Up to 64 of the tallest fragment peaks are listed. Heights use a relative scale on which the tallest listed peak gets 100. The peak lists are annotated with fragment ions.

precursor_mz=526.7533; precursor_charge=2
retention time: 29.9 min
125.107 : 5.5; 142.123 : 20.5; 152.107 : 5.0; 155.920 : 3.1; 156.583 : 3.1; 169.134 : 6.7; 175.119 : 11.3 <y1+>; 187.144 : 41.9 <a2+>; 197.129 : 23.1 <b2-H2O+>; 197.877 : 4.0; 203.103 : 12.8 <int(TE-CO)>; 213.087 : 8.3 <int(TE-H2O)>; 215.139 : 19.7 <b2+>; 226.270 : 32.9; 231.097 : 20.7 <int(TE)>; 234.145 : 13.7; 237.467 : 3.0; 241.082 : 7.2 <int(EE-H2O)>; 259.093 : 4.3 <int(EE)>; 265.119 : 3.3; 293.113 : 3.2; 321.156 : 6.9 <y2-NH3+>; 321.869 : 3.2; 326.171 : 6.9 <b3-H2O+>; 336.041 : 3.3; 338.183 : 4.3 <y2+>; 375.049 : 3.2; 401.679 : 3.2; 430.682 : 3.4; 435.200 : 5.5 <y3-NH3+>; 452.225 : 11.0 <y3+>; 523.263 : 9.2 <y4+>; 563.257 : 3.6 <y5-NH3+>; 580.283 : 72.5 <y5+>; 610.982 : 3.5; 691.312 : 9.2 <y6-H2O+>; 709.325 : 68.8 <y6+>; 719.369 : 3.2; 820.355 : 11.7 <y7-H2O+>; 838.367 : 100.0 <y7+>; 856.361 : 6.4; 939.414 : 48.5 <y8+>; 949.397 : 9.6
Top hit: LTEEGANYR
Conf.: 0.99
Modifications: none
Monoisotopic mass: 1051.4934 Da
Matched intensity: 78%
Bond coverage: 8 of 8
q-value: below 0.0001
Protein's organism: Chlamydomonas reinhardtii
Stretches of unproven order: none

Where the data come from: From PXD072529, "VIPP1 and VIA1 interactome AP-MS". Species in the dataset: Synechocystis sp. PCC 6803 and Chlamydomonas reinhardtii. The study identifies interaction partners of the chloroplast protein VIA1 and the thylakoid remodelling factor VIPP1, using FLAG and anti-VIPP1 co-immunoprecipitation with mass spectrometry in Chlamydomonas reinhardtii under standard and high light, in wild type and via1 backgrounds, with bead-only or untagged controls. A FLAG IP of a tagged VIA1 ortholog in Synechocystis sp. PCC 6803 tests conservation. Cleavage enzyme: trypsin. MS/MS fragmentation: HCD.